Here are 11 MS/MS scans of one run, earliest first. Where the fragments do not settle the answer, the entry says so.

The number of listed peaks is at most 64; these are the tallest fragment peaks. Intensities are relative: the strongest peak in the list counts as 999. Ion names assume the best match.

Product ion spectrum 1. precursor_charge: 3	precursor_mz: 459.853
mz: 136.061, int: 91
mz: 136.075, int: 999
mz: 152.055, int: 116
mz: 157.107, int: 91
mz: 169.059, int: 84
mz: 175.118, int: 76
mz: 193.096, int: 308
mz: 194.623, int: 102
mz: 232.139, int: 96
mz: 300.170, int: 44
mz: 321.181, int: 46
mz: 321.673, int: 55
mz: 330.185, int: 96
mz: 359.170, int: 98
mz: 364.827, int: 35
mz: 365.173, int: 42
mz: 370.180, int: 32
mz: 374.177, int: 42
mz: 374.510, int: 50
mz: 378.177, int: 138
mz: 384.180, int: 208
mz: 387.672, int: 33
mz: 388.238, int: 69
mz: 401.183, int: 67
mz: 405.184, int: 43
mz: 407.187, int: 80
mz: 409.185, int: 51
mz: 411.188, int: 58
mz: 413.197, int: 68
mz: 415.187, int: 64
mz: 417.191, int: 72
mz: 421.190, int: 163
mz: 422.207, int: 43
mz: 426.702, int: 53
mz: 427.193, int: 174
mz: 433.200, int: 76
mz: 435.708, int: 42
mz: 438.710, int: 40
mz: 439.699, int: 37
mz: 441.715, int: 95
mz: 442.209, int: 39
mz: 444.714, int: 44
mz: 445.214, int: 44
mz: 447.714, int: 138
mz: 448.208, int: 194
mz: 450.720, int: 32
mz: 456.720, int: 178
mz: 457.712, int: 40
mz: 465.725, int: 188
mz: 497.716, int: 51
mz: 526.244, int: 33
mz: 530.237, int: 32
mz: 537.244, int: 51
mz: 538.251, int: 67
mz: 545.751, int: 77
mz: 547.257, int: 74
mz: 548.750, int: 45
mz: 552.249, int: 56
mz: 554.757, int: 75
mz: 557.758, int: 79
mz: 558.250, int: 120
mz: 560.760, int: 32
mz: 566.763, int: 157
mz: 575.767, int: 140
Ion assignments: 136.075 is Y immonium, 157.107 is y1-H2O, 169.059 is b2-H2O, 175.118 is y1, 194.623 is y3^2+, 232.139 is y2, 321.181 is y5-H2O^2+, 321.673 is y5-NH3^2+, 330.185 is y5^2+, 388.238 is y3, 422.207 is y7-H3PO4^2+, 427.193 is precursor-H3PO4^3+, 465.725 is y8-H3PO4^2+, 547.257 is y9-H3PO4^2+, 575.767 is y10-H3PO4^2+
First choice: [Acetyl]-SGYSS[Phospho]DRDRGR 85%; alternatively [Acetyl]-SGYS[Phospho]SDRDRGR 5%
The fragments leave the site open.

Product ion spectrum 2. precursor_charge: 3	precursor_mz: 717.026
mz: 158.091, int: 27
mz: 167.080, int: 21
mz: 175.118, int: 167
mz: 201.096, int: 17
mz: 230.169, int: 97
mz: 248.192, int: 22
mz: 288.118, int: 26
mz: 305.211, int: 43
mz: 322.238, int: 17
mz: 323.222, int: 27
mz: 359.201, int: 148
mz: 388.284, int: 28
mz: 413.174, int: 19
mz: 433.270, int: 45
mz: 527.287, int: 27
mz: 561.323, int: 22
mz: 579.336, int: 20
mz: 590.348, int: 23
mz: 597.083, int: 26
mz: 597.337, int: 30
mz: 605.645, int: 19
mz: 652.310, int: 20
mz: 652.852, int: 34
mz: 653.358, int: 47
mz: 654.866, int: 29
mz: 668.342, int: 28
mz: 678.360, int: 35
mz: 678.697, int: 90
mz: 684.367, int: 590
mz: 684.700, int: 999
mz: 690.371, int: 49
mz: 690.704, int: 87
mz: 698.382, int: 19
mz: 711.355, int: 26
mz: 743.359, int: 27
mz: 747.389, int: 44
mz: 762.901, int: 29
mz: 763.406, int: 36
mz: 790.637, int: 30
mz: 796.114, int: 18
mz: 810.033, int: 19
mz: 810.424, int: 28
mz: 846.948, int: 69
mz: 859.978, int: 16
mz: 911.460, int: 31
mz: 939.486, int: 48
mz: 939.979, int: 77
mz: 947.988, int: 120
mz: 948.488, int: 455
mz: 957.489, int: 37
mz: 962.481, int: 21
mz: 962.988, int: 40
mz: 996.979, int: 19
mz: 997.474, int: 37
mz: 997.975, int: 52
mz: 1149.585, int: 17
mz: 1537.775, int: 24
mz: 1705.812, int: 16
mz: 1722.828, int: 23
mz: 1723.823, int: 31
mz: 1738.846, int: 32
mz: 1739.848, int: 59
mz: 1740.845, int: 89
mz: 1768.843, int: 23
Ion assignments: 158.091 is y1-NH3, 175.118 is y1, 305.211 is intact tag, 359.201 is y3, 433.270 is b1, 527.287 is y5-H3PO4, 561.323 is b2, 590.348 is b5^2+, 652.852 is y9-H3PO4^2+, 653.358 is y9-H3PO4^2+ isotope, 654.866 is b6^2+, 684.367 is precursor-H3PO4^3+, 684.700 is precursor-H3PO4^3+ isotope, 698.382 is b7^2+, 711.355 is precursor-NH3^3+, 743.359 is y7-H3PO4, 747.389 is b4, 762.901 is b8^2+, 763.406 is b8^2+ isotope, 846.948 is b10-H3PO4^2+
First choice: [TMTpro]-QQADK[TMTpro]ESEVS[Phospho]PSR 99%

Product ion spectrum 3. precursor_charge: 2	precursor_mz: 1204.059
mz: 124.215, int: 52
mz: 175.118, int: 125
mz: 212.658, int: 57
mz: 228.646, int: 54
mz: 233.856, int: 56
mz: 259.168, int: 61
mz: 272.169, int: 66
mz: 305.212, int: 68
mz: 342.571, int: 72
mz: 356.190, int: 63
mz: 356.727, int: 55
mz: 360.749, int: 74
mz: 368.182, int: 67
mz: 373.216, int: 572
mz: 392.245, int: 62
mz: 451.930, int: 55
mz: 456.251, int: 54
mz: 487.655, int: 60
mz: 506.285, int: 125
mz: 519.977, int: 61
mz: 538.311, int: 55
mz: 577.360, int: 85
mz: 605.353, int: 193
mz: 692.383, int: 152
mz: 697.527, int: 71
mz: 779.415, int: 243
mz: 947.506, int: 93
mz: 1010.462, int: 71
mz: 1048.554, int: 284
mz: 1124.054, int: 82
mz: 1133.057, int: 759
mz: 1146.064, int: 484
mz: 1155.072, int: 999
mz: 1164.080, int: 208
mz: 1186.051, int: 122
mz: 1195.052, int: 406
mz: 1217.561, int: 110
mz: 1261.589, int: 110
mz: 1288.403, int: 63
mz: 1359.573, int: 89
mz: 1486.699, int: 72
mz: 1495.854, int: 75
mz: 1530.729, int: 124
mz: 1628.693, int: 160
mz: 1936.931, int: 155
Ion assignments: 175.118 is y1, 305.212 is intact tag, 356.190 is y3-NH3, 373.216 is y3, 392.245 is b1, 456.251 is y4-H3PO4, 506.285 is b2, 577.360 is a3, 605.353 is b3, 692.383 is b4, 779.415 is b5, 947.506 is b7, 1048.554 is b8, 1155.072 is precursor-H3PO4^2+, 1195.052 is precursor-H2O^2+, 1261.589 is y13-H3PO4, 1359.573 is y13, 1530.729 is y16-H3PO4, 1628.693 is y16, 1936.931 is b18-H3PO4
First choice: [TMTpro]-SNVSSPATPTASSSSSTT[Phospho]PTR 75%; alternatively [TMTpro]-SNVSSPATPT[Phospho]ASSSSSTTPTR 5%; alternatively something unlisted 20%
The fragments leave the site open.

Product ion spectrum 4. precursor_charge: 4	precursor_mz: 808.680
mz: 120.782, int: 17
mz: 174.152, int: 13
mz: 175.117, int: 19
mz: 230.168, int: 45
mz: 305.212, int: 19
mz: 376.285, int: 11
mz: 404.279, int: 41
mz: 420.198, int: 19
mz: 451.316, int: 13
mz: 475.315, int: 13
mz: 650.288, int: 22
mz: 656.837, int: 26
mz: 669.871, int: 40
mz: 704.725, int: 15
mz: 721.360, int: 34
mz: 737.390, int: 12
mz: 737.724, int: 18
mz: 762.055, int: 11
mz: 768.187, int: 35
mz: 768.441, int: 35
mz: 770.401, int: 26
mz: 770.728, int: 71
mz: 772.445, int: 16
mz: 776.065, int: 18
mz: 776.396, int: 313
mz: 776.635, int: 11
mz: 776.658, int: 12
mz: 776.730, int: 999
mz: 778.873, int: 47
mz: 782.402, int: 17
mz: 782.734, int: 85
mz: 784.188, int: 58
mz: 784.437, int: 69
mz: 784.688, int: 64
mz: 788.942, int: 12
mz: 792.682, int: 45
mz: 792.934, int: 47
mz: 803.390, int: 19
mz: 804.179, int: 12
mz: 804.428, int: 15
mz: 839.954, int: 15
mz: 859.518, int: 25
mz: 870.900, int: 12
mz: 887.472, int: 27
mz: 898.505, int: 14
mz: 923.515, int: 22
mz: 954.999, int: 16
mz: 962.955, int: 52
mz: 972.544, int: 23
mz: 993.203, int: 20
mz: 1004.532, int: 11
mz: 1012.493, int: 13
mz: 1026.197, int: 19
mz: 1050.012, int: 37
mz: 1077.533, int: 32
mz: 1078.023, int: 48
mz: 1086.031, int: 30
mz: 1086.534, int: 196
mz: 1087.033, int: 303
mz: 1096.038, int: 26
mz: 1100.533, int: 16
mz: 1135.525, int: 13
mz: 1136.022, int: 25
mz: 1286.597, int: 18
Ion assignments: 305.212 is intact tag, 451.316 is y1, 669.871 is b7-H3PO4^2+, 737.390 is b11^3+, 737.724 is b11^3+ isotope, 770.401 is b12^3+, 784.188 is precursor-H3PO4^4+, 784.437 is precursor-H3PO4^4+ isotope, 784.688 is precursor-H3PO4^4+ 2nd isotope, 792.682 is precursor-CH4SO^4+, 792.934 is precursor-CH4SO^4+ isotope, 804.179 is precursor-H2O^4+, 804.428 is precursor-NH3^4+, 859.518 is y5-CH4SO, 898.505 is y10^2+, 923.515 is y5
First choice: [TMTpro]-NTETSK[TMTpro]S[Phospho]PEK[TMTpro]DVPM[Oxidation]VEK[TMTpro] 70%; alternatively [TMTpro]-NTETS[Phospho]K[TMTpro]SPEK[TMTpro]DVPM[Oxidation]VEK[TMTpro] 10%; alternatively [TMTpro]-NTET[Phospho]SK[TMTpro]SPEK[TMTpro]DVPM[Oxidation]VEK[TMTpro] 5%; alternatively something unlisted 15%
The fragments leave the site open.

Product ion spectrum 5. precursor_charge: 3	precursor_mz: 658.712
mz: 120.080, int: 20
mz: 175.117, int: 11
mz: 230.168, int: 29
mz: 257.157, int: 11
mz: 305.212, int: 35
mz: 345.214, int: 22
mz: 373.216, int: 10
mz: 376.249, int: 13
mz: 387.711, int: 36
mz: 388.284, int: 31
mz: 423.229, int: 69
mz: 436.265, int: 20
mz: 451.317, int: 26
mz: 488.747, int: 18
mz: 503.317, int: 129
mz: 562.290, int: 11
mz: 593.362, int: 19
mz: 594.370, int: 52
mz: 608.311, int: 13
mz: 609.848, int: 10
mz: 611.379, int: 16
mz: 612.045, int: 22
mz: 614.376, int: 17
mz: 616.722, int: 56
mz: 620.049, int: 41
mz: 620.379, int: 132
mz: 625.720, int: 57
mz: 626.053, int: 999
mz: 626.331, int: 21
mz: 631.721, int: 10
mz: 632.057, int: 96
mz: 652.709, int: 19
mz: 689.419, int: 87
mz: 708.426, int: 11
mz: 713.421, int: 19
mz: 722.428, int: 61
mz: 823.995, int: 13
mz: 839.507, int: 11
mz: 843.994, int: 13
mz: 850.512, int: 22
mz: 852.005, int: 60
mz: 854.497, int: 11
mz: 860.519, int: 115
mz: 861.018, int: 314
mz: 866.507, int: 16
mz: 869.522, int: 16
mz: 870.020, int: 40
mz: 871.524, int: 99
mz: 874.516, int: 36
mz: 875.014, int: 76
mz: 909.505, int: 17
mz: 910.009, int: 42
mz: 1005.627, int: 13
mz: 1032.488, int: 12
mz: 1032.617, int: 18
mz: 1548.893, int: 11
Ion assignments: 305.212 is intact tag, 345.214 is b3^2+, 436.265 is b5-H3PO4^2+, 451.317 is y1, 503.317 is y6^2+, 594.370 is y8-H3PO4^2+, 626.053 is precursor-H3PO4^3+, 652.709 is precursor-H2O^3+, 689.419 is b3, 708.426 is y10-H3PO4^2+, 713.421 is b10-H3PO4^2+, 871.524 is b5-H3PO4, 1005.627 is y6
First choice: [TMTpro]-RIDIS[Phospho]PSTLRK[TMTpro] 90%

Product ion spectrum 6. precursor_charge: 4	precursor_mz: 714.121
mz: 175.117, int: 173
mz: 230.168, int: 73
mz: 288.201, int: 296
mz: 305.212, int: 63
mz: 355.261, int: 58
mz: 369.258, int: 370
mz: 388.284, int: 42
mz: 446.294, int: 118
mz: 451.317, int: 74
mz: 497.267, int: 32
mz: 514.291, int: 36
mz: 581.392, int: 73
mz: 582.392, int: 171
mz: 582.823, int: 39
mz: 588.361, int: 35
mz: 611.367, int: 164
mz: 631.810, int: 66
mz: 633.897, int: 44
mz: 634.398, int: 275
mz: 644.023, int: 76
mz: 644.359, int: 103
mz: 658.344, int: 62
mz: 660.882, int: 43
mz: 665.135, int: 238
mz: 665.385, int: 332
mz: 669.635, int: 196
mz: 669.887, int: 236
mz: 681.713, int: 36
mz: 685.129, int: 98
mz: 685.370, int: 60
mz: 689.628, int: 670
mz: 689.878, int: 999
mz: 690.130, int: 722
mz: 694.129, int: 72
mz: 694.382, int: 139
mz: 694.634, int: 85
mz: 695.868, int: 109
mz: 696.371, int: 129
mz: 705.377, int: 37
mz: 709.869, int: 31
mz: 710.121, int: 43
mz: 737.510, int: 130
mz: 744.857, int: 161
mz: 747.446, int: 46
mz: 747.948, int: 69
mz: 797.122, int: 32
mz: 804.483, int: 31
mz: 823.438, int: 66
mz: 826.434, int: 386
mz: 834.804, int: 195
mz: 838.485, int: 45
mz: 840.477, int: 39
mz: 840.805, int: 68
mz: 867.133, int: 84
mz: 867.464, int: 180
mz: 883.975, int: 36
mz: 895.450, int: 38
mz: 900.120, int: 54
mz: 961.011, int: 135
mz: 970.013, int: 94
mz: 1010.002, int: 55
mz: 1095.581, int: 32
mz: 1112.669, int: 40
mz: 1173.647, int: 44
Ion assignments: 175.117 is y1, 288.201 is y2, 305.212 is intact tag, 369.258 is b1^2+, 446.294 is b3^2+, 497.267 is y4-NH3, 514.291 is y4, 582.823 is y11-H3PO4^2+, 631.810 is y11^2+, 634.398 is b7-H3PO4^2+, 658.344 is y6, 689.628 is precursor-H3PO4^4+, 689.878 is precursor-H3PO4^4+ isotope, 690.130 is precursor-H3PO4^4+ 2nd isotope, 695.868 is y13-H3PO4^2+, 696.371 is y13-H3PO4^2+ isotope, 709.869 is precursor-NH3^4+, 710.121 is precursor-NH3^4+ isotope, 737.510 is b1, 744.857 is y13^2+, 747.446 is b9-H3PO4^2+, 747.948 is b9-H3PO4^2+ isotope, 826.434 is y8, 895.450 is y9-H3PO4, 1010.002 is y19-H3PO4^2+
First choice: [TMTpro]-K[TMTpro]PGPPLS[Phospho]PEIRS[Phospho]PAGSPELR 99%

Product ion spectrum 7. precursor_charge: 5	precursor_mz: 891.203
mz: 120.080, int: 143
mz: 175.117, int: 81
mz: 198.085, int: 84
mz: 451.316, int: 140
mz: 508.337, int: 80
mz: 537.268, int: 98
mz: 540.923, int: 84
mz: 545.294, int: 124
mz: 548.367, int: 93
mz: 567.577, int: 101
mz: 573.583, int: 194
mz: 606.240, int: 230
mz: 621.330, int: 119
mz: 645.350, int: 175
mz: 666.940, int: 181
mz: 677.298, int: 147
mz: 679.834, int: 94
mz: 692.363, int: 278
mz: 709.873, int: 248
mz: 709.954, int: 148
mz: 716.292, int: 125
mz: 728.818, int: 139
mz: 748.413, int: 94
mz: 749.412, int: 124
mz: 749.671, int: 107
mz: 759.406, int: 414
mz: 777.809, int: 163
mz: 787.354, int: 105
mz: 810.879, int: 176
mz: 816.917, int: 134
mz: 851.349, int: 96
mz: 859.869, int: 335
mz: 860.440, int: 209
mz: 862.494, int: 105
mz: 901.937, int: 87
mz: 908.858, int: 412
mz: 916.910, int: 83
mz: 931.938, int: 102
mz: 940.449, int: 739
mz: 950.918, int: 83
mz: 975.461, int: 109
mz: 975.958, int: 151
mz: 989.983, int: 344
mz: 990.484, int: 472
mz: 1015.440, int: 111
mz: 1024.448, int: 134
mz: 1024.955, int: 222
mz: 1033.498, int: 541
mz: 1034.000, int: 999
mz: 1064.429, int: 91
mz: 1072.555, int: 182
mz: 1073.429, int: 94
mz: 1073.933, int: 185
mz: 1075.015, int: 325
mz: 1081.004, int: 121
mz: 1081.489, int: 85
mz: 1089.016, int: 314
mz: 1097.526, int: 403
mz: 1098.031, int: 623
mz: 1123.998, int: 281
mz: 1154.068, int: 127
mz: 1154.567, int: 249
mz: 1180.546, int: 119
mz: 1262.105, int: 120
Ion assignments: 120.080 is F immonium, 175.117 is y1, 545.294 is y9^2+, 606.240 is b13^3+, 645.350 is y11^2+, 709.873 is y12^2+, 728.818 is b11-H3PO4^2+, 759.406 is y13^2+, 777.809 is b11^2+, 816.917 is y14^2+, 851.349 is b12^2+, 859.869 is b13-H3PO4^2+, 860.440 is y15^2+, 908.858 is b13^2+, 931.938 is y16-NH3^2+, 940.449 is y16^2+, 989.983 is y17^2+, 990.484 is y17^2+ isotope, 1024.448 is b16-H3PO4^2+, 1024.955 is b16-H3PO4^2+ isotope, 1033.498 is y18^2+, 1034.000 is y18^2+ isotope, 1064.429 is b16-H2O^2+, 1072.555 is y9-NH3, 1073.429 is b16^2+, 1073.933 is b16^2+ isotope, 1089.016 is y19-NH3^2+, 1097.526 is y19^2+, 1098.031 is y19^2+ isotope, 1154.068 is y20^2+, 1154.567 is y20^2+ isotope, 1262.105 is y22^2+
First choice: [TMTpro]-AS[Phospho]SRRGS[Phospho]DASDFDISEIQSVC[Carbamidomethyl]SDVETVPQTHRPTPR 25%; alternatively [TMTpro]-ASS[Phospho]RRGS[Phospho]DASDFDISEIQSVC[Carbamidomethyl]SDVETVPQTHRPTPR 20%; alternatively [TMTpro]-AS[Phospho]S[Phospho]RRGSDASDFDISEIQSVC[Carbamidomethyl]SDVETVPQTHRPTPR 15%; alternatively [TMTpro]-ASSRRGS[Phospho]DAS[Phospho]DFDISEIQSVC[Carbamidomethyl]SDVETVPQTHRPTPR 10%; alternatively something unlisted 30%
The fragments leave the site open.

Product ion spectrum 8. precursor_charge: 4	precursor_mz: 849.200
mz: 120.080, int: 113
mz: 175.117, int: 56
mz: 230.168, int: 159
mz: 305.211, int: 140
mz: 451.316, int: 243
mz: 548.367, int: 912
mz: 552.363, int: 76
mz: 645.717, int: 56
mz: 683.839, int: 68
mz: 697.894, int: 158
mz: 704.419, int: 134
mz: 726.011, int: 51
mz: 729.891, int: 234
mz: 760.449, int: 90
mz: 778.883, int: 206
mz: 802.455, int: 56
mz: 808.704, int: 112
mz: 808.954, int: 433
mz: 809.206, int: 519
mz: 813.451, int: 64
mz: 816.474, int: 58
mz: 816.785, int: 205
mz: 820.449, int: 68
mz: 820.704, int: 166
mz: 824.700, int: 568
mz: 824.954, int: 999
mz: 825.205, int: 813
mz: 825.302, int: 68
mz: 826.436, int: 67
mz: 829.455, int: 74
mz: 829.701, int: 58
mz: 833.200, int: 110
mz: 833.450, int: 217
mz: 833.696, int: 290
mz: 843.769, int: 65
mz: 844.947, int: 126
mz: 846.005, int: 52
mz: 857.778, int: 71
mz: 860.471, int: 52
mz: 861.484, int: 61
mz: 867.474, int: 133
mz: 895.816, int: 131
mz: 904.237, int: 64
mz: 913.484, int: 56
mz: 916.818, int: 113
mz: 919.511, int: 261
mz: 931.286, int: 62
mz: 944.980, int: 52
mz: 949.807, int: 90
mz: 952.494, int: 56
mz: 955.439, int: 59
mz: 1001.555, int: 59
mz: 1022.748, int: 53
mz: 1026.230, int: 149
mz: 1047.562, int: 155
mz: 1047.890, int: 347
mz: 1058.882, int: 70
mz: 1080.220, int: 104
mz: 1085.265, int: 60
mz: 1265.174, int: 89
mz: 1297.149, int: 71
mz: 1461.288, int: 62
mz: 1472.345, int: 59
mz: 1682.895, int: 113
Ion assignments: 120.080 is F immonium, 305.211 is intact tag, 451.316 is y1, 548.367 is y2, 704.419 is y8^2+, 729.891 is b10-H3PO4^2+, 760.449 is y4, 778.883 is b10^2+, 816.785 is y17^3+, 824.700 is precursor-H3PO4^4+, 824.954 is precursor-H3PO4^4+ isotope, 825.205 is precursor-H3PO4^4+ 2nd isotope, 833.200 is precursor-CH4SO^4+, 833.450 is precursor-CH4SO^4+ isotope, 833.696 is precursor-CH4SO^4+ 2nd isotope, 844.947 is precursor-NH3^4+, 919.511 is y12^2+, 944.980 is b14-H3PO4^2+
First choice: [TMTpro]-TM[Oxidation]IIS[Phospho]PERLDPFADGGK[TMTpro]TPDPK[TMTpro] 80%; alternatively [TMTpro]-T[Phospho]M[Oxidation]IISPERLDPFADGGK[TMTpro]TPDPK[TMTpro] 5%
The fragments leave the site open.

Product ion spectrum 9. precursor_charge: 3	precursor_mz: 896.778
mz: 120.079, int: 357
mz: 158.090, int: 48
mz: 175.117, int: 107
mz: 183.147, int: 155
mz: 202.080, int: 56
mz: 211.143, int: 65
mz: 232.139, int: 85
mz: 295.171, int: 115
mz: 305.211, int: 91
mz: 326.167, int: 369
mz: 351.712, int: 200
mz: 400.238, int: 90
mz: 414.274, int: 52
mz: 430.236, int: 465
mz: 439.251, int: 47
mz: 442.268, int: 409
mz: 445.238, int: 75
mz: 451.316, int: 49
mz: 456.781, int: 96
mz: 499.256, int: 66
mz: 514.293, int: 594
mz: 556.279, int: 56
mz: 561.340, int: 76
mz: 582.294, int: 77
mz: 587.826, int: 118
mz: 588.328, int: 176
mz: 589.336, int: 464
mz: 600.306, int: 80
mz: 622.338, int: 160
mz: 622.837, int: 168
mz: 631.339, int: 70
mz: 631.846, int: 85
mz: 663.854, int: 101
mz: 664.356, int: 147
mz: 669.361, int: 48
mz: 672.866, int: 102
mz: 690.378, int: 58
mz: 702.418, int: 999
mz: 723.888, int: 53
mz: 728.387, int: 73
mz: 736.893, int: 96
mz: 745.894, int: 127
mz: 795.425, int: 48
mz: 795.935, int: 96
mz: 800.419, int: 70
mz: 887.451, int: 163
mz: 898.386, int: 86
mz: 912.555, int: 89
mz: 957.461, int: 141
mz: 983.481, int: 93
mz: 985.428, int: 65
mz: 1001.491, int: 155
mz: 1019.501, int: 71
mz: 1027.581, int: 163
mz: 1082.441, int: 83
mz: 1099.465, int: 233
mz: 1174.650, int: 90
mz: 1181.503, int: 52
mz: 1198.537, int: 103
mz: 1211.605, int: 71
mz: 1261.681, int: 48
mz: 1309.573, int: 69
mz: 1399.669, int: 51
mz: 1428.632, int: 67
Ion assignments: 120.079 is F immonium, 158.090 is y1-NH3, 175.117 is y1, 183.147 is internal LP-CO, 202.080 is internal NS, 211.143 is internal LP, 232.139 is y2, 295.171 is b2^2+, 305.211 is intact tag, 326.167 is internal PLD, 351.712 is b3^2+, 400.238 is b4^2+, 414.274 is a1, 430.236 is y4, 439.251 is internal LPLD, 442.268 is b1, 456.781 is b5^2+, 499.256 is y5-H3PO4, 514.293 is b6^2+, 561.340 is a2, 587.826 is b7^2+, 589.336 is b2, 600.306 is y6-H3PO4, 622.338 is b8-H2O^2+, 622.837 is b8-H2O^2+ isotope, 631.339 is b8^2+, 631.846 is b8^2+ isotope, 672.866 is b9-H2O^2+, 702.418 is b3, 736.893 is b10-H2O^2+, 745.894 is b10^2+, 795.425 is b11^2+, 800.419 is y8-H3PO4, 887.451 is y9-H3PO4, 898.386 is y8, 912.555 is b5, 985.428 is y9, 1001.491 is y10-H3PO4, 1027.581 is b6, 1082.441 is y10-NH3, 1099.465 is y10, 1174.650 is b7, 1181.503 is y11-NH3, 1198.537 is y11, 1261.681 is b8, 1309.573 is y12-NH3
First choice: [TMTpro]-HFLPLDFSTQVNSSLTS[Phospho]PTGR 98%

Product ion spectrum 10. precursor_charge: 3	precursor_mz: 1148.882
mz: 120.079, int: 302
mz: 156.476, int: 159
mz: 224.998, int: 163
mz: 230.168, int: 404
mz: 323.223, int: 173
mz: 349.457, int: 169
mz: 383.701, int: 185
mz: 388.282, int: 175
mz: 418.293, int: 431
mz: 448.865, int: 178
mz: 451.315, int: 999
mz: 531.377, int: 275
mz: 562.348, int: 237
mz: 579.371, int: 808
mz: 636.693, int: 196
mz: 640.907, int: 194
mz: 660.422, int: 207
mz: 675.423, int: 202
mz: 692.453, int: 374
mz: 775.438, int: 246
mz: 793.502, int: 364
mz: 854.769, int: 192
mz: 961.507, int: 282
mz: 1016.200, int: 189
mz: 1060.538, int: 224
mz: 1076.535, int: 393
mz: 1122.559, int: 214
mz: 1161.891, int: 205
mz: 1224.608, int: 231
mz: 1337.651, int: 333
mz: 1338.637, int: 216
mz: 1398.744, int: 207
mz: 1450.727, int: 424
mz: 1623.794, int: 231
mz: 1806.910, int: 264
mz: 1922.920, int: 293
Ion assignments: 120.079 is F immonium, 418.293 is b1, 451.315 is y1, 531.377 is b2, 562.348 is y2-NH3, 579.371 is y2, 660.422 is b3, 675.423 is y3-NH3, 692.453 is y3, 775.438 is b4, 793.502 is y4, 961.507 is b6, 1076.535 is b7, 1337.651 is b9, 1450.727 is b10, 1806.910 is b14
First choice: [TMTpro]-LLEDGEDFNLGDALDSSNS[Phospho]M[Oxidation]QTIQK[TMTpro] 35%; alternatively [TMTpro]-LLEDGEDFNLGDALDS[Phospho]SNSM[Oxidation]QTIQK[TMTpro] 35%; alternatively [TMTpro]-LLEDGEDFNLGDALDSS[Phospho]NSM[Oxidation]QTIQK[TMTpro] 30%
The fragments leave the site open.

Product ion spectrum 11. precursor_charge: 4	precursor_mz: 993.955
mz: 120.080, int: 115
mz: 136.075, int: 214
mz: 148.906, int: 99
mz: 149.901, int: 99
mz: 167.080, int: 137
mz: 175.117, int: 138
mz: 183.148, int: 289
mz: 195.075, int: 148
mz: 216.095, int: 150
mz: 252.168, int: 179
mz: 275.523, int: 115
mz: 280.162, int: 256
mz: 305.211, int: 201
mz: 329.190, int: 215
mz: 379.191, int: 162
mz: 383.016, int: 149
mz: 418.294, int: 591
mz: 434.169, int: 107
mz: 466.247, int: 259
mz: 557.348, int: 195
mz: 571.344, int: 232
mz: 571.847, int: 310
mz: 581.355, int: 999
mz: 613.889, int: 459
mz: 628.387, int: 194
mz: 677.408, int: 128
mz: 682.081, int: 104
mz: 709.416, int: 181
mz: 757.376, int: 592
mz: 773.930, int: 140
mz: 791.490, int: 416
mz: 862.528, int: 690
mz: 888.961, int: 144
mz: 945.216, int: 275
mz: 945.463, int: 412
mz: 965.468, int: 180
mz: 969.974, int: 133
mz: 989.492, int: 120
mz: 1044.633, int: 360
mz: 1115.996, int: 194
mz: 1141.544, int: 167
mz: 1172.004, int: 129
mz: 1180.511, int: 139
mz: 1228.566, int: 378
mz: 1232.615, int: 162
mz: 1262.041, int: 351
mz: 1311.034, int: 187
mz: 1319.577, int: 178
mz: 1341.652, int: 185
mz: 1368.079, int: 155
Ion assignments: 136.075 is Y immonium, 175.117 is y1, 216.095 is internal SQ, 305.211 is intact tag, 329.190 is y3, 379.191 is y7^2+, 418.294 is b1, 466.247 is y4, 581.355 is b2, 757.376 is y7, 791.490 is b4, 862.528 is b5, 1044.633 is b7-H3PO4, 1115.996 is y21-H3PO4^2+, 1141.544 is y11-H3PO4, 1180.511 is y22-H3PO4^2+, 1228.566 is y12-H3PO4, 1262.041 is y23-H3PO4^2+, 1311.034 is y23^2+, 1341.652 is y13-H3PO4
First choice: [TMTpro]-IYPLALS[Phospho]PIYEDDSSQEDILSSEVS[Phospho]PGHHGPR 65%; alternatively [TMTpro]-IYPLALS[Phospho]PIYEDDSSQEDILSS[Phospho]EVSPGHHGPR 20%; alternatively something unlisted 15%
The fragments leave the site open.

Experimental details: The study covers Homo sapiens and Bos taurus. Tryptic digests labelled with TMTpro, quenched/treated with Tris, hydroxylamine or methylamine (or methanol, ammonium hydroxide for protein mix, 3 h); channels pooled and phosphopeptides enriched with magnetic Zr IMAC beads; LC-MS/MS on Orbitrap Ascend. The sample: strain: Expi293; material: cell line tryptic peptides; treatment: pooled quench conditions; extract: phosphopeptide enriched (Zr IMAC); pooled channels: Tris, hydroxylamine, methylamine quench. Cleavage enzyme: trypsin. Mass spectrometer Orbitrap Ascend, fragmentation HCD.